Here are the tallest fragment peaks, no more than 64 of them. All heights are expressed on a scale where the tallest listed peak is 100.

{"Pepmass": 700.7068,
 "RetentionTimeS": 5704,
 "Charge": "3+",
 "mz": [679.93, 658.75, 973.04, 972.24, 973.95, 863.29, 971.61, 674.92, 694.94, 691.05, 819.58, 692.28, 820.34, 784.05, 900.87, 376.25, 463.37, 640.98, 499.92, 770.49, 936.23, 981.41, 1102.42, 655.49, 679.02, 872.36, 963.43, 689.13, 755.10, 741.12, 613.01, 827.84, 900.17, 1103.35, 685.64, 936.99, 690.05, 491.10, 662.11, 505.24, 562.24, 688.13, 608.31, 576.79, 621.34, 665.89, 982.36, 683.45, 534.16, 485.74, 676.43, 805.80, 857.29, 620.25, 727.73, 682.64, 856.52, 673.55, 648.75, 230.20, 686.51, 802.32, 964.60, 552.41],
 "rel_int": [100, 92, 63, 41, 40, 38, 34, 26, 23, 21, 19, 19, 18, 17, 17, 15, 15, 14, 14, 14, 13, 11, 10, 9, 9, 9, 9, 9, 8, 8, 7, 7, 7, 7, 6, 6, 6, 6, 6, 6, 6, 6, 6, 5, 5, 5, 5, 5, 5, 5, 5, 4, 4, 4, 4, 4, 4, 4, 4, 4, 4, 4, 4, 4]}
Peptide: (tmt)-ASGYFSRPWQWEK(tmt)
Estimated probability: 0.99
Mods: a TMT 6/10/11-plex tag on the N-terminus and a TMT 6/10/11-plex tag on K13
Calculated mass: 2099.0994 Da
Precursor error: -0.4 ppm
Intensity explained: 18%
Cleavages seen: 6 of 12
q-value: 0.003
Taxon: Mus musculus
Stretches of unproven order: S2-Y4, S6-R7, P8-W11
What each peak is: 376.25 y1; 505.24 y2; 1102.42 y6; 900.87 y12²⁺; 608.31 b4; 755.10 b5; 499.92 b7²⁺; 863.29 b12²⁺; 802.32 y4-NH3; 819.58 y4 or y10-H2O²⁺; 694.94 precursor-H2O³⁺; 1103.35 y6 isotope

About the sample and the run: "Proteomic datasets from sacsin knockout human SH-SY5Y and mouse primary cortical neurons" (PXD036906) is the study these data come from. Sampled organism(s): Mus musculus. The protease here was trypsin. For these spectra the fragmentation method was CID. Expect fragment mass errors of up to 0.5 m/z.